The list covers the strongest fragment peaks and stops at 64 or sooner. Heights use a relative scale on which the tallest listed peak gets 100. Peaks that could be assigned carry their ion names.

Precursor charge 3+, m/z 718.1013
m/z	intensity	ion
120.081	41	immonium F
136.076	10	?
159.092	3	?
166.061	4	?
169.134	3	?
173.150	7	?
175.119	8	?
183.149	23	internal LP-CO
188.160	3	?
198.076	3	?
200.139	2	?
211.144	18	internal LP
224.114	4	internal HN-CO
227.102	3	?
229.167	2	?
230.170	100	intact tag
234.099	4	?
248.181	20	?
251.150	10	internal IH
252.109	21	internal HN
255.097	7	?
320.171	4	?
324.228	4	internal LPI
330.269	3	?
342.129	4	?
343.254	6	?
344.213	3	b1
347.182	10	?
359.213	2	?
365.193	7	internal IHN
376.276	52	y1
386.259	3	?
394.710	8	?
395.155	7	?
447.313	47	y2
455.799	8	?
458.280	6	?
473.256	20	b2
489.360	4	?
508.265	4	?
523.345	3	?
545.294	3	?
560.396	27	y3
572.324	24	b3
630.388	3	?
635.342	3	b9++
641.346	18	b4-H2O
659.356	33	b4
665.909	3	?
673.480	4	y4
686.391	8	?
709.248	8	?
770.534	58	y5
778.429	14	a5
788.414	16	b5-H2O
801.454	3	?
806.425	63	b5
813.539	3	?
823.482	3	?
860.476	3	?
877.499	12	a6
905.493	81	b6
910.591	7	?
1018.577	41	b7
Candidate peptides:
1. [TMT6plex]-NEVSFVIHNLPIIAK[TMT6plex] (very strong)
Modified residues: a TMT 6/10/11-plex tag on the N-terminus and a TMT 6/10/11-plex tag on K15
Chemical formula: C95[13C]8H168N22[15N]2O25
Precursor error: -0.0 ppm
Share of listed intensity explained: 79%
Bond coverage: 13 of 14
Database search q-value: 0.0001
Measured neutral mass: 2151.282 Da

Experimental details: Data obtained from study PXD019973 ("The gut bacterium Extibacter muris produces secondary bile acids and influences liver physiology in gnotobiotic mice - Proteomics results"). Source species: Mus musculus. Sample details: material: liver. Protease: trypsin. Data were collected on Q Exactive HF.